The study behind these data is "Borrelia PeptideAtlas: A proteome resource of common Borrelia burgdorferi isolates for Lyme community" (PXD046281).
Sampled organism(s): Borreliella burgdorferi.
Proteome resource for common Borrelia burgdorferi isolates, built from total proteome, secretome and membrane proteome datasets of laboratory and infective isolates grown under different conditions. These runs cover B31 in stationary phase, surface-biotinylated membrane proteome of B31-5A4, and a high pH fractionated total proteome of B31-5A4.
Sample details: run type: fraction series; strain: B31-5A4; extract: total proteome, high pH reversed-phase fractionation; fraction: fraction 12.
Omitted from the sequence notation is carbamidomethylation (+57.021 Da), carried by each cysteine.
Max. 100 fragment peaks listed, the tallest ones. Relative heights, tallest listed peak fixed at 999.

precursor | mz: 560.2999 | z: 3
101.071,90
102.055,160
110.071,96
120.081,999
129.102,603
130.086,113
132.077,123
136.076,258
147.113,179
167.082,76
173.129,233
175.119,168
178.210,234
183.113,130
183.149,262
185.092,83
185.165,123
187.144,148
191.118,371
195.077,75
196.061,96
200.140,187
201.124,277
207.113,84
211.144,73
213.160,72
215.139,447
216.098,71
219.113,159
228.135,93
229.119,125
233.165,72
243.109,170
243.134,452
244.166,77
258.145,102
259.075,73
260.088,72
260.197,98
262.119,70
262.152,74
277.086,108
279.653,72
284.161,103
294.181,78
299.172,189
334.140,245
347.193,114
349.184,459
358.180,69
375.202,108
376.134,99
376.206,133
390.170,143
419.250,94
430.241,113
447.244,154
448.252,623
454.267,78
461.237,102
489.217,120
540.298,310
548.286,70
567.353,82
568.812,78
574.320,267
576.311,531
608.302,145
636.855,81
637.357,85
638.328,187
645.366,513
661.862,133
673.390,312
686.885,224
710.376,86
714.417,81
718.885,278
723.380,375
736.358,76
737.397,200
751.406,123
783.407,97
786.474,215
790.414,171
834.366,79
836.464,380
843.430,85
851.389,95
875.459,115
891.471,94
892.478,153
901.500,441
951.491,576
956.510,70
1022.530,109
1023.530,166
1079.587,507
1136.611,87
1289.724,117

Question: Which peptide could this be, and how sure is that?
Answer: IEM[Oxidation]PIKDLFQVSSR [very strong, 99%]

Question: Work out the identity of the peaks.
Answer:
101.071: immonium Q
102.055: immonium E
120.081: immonium F
175.119: y1
183.149: internal PI-CO
200.140: internal QV-CO
201.124: internal DL-CO
211.144: internal PI
215.139: a2
228.135: internal QV
229.119: internal DL
243.134: b2
259.075: internal EM[Oxidation]-H2O
262.152: y2
277.086: internal EM[Oxidation]
279.653: y5-H2O++
349.184: y3
358.180: internal M[Oxidation]PI
375.202: internal FQV
390.170: b3
430.241: y4-H2O
448.252: y4
454.267: internal PIKD
540.298: y9++
567.353: internal PIKDL
576.311: y5
636.855: y11-NH3++
637.357: y11-NH3++ iso1
645.366: y11++
686.885: y12-CH4SO++
714.417: internal PIKDLF
718.885: y12++
723.380: y6
751.406: y13-CH4SO++
783.407: y13++
836.464: y7
843.430: b7
951.491: y8
956.510: b8
1079.587: y9
1289.724: y11

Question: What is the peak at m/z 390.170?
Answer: The ion observed at m/z 390.170 is b3. It represents the first 3 residues (IEM), charge 1+.

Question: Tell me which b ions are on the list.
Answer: b2, b3, b7 and b8.

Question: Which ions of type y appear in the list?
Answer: y1, y2, y3, y4, y5, y6, y7, y8, y9, y11, y12 and y13.

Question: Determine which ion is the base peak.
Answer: m/z 120.081 is identified as immonium F, representing the immonium ion of phenylalanine.